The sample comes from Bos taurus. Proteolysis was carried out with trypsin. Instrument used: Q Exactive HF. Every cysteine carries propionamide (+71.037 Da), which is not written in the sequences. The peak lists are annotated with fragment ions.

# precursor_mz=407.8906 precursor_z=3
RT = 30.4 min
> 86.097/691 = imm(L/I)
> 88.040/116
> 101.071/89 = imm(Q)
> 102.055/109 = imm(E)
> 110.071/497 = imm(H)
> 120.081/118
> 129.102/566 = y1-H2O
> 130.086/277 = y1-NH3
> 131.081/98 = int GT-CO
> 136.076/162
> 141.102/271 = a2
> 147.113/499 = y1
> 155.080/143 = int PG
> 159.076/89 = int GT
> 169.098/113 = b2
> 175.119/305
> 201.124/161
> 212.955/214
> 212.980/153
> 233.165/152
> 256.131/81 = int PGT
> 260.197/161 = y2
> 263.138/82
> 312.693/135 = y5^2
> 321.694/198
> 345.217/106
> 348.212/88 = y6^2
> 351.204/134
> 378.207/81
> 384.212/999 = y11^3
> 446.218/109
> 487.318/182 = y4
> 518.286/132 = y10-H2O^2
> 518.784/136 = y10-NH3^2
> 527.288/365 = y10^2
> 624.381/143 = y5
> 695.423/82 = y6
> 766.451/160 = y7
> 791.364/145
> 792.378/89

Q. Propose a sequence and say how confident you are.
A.
1) APGTEAAHVQLK: 99%